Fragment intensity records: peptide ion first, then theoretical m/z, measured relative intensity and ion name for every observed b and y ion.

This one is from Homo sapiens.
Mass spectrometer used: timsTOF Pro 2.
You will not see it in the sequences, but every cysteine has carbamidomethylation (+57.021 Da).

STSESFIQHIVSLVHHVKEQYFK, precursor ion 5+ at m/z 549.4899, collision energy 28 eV
421.724 83 [y6++]
457.245 68 [y3]
539.788 83 [y8++]
639.262 34 [b6]
657.851 49 [y10++]
715.370 7 [b13++]
807.444 86 [y13++]
842.441 53 [y6]
863.986 61 [y14++]
932.515 56 [y15++]
941.509 78 [y7]
996.544 100 [y16++]
1078.568 9 [y8]

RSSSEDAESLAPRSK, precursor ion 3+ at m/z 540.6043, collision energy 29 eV
234.145 43 [y2]
336.214 66 [y6++]
379.730 55 [y7++]
390.246 27 [y3]
418.204 49 [b4]
431.680 45 [b8++]
444.251 52 [y8++]
475.197 33 [b9++]
487.299 61 [y4]
547.247 91 [b5]
558.336 74 [y5]
567.257 42 [b11++]
662.274 100 [b6]
671.420 32 [y6]
693.834 18 [b13++]
733.311 73 [b7]
758.452 35 [y7]
862.354 49 [b8]
887.495 32 [y8]
949.386 29 [b9]
958.532 32 [y9]
1062.470 35 [b10]
1133.507 5 [b11]

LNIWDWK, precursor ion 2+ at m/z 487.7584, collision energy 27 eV
228.134 89 [b2]
448.219 100 [y3]
634.298 76 [y4]
747.382 67 [y5]
861.425 47 [y6]

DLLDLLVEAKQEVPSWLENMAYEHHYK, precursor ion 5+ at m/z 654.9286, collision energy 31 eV
229.118 75 [b2]
342.202 49 [b3]
457.229 82 [b4]
584.294 19 [y4]
661.285 100 [y10++]
683.397 47 [b6]
876.400 74 [y6]
902.909 81 [y14++]
1078.478 50 [y8]
1434.647 61 [y11]

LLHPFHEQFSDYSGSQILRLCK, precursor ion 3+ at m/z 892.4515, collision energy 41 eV
364.234 88 [b3]
420.228 100 [y3]
501.761 69 [b8++]
581.324 93 [y10++]
676.325 53 [b11++]
720.369 41 [y12++]
757.857 65 [b12++]
802.497 14 [y6]
874.457 57 [b7]
965.970 33 [y16++]
1074.609 71 [y9]
1149.584 9 [b9]
1156.560 61 [y19++]
1185.105 54 [b20++]
1351.643 41 [b11]

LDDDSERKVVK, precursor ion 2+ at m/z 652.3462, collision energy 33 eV
459.172 82 [b4]
473.345 73 [y4]
675.247 100 [b6]
1058.511 68 [b9]
1190.601 55 [y10]

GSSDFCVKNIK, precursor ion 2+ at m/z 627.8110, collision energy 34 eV
374.240 100 [y3]
494.188 75 [b5]
601.403 74 [y5]
654.219 94 [b6]
761.434 69 [y6]
908.502 46 [y7]
1023.529 79 [y8]
1108.509 36 [b10]

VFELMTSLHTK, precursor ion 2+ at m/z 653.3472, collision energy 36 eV
247.144 38 [b2]
248.160 17 [y2]
376.187 100 [b3]
385.219 16 [y3]
489.271 29 [b4]
498.303 29 [y4]
585.336 34 [y5]
620.311 17 [b5]
686.383 95 [y6]
721.359 12 [b6]
817.424 98 [y7]
930.508 74 [y8]
1058.534 2 [b9]
1059.550 97 [y9]
1159.582 18 [b10]
1206.619 40 [y10]

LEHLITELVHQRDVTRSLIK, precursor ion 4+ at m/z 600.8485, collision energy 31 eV
243.134 53 [b2]
260.197 58 [y2]
354.208 75 [b6++]
380.193 33 [b3]
408.769 80 [y7++]
493.277 54 [b4]
593.335 13 [b10++]
606.361 63 [b5]
608.362 57 [y10++]
657.364 43 [b11++]
676.891 100 [y11++]
707.409 53 [b6]
717.462 36 [y6]
726.426 69 [y12++]
735.415 51 [b12++]
782.968 59 [y13++]
816.530 55 [y7]
836.451 30 [b7]
842.462 28 [b14++]
847.489 54 [y14++]
898.013 80 [y15++]
931.557 14 [y8]
949.535 42 [b8]
954.555 83 [y16++]
1011.097 58 [y17++]
1071.095 43 [b18++]

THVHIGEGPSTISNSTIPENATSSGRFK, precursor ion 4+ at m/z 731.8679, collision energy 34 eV
338.182 35 [b3]
416.209 38 [b8++]
475.241 24 [b4]
558.775 33 [b11++]
597.299 42 [y11++]
615.317 52 [b12++]
645.347 24 [b6]
653.841 32 [y12++]
658.833 40 [b13++]
681.368 23 [y6]
704.365 33 [y13++]
747.881 35 [y14++]
774.389 27 [b7]
782.416 34 [y7]
804.902 40 [y15++]
831.411 24 [b8]
848.418 100 [y16++]
904.961 52 [y17++]
999.000 26 [y19++]
1116.543 24 [b11]
1193.591 18 [y11]

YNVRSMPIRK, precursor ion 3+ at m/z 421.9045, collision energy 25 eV
257.179 5 [y4++]
278.114 8 [b2]
303.214 6 [y2]
310.661 5 [b5++]
376.181 3 [b6++]
377.182 6 [b3]
416.298 13 [y3]
444.266 5 [y7++]
493.800 43 [y8++]
513.351 38 [y4]
533.283 5 [b4]
550.821 100 [y9++]
559.300 4 [b9++]
620.315 23 [b5]
644.391 5 [y5]
731.423 7 [y6]
751.356 6 [b6]
848.408 1 [b7]
887.524 1 [y7]
961.492 3 [b8]